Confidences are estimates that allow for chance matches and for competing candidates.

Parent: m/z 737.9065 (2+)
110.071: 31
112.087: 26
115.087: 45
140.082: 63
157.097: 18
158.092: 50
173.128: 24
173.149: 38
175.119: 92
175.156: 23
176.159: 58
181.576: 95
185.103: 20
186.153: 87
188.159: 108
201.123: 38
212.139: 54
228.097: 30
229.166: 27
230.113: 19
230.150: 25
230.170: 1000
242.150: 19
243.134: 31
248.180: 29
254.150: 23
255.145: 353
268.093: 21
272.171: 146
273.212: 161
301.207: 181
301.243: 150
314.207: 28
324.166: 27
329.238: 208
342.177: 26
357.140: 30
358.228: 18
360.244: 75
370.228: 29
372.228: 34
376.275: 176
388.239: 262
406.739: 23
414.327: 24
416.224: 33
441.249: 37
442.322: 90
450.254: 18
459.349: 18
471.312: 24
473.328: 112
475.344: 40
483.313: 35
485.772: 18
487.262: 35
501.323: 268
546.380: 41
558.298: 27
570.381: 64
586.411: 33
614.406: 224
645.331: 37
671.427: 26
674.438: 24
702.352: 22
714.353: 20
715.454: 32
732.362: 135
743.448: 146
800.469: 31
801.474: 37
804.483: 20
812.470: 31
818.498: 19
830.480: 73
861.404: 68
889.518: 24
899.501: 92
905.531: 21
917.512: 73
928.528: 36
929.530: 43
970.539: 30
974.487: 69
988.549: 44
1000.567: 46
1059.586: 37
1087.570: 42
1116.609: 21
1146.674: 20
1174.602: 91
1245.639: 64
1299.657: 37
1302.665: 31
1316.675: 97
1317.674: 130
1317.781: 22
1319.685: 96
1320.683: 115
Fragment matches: 175.119 (y1 +R); 272.171 (y2 +P); 416.224 (y4 +GS); 487.262 (y5 +A); 558.298 (y6 +A); 645.331 (y7 +S); 732.362 (y8 +S); 861.404 (y9 +E); 974.487 (y10 +L); 1087.570 (y11 +L); 1174.602 (y12 +S); 301.207 (b1 +[TMT6plex]-A); 388.239 (b2 +S); 501.323 (b3 +L); 614.406 (b4 +L); 743.448 (b5 +E); 830.480 (b6 +S); 917.512 (b7 +S); 988.549 (b8 +A); 1059.586 (b9 +A); 1116.609 (b10 +G); 158.092 (y1-NH3); 255.145 (y2-NH3); 342.177 (y3-NH3); 714.353 (y8-H2O); 370.228 (b2-H2O); 483.313 (b3-H2O); 812.470 (b6-H2O); 899.501 (b7-H2O); 970.539 (b8-H2O); 273.212 (a1); 360.244 (a2); 473.328 (a3); 586.411 (a4); 715.454 (a5); 889.518 (a7); 173.128 (int(SL-CO)); 201.123 (int(SL)); 230.113 (int(SAA)); 243.134 (int(LE)); 314.207 (int(SLL)); 112.087 (imm R-NH3); 230.170 (intact tag)
Leading candidate: [TMT6plex]-ASLLESSAAGSPR [near certain]
PTMs: a TMT 6/10/11-plex tag on the N-terminus
Elemental formula: C59[13C]4H108N17[15N]O22
Backbone bonds with an ion: 12 of 12
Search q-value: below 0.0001
Protein's organism: Mus musculus
Observed mass: 1473.798 Da
Residues whose order the peaks leave open: none

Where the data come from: Species: Mus musculus. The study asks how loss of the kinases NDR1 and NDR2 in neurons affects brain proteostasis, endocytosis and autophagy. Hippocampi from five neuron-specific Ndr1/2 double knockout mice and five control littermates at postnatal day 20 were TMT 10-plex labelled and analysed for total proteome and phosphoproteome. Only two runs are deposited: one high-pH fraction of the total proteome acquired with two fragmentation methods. The sample: strain: C57BL/6J background; material: hippocampus; time: postnatal day 20; extract: total proteome (phospho-enrichment flow-through), high-pH reversed-phase fraction; tmt mix: 5 control and 5 Ndr1/2 double knockout hippocampi; fraction: high-pH fraction 4. Protein digestion was performed with trypsin. Fragmentation by HCD; spectra measured on Orbitrap Eclipse.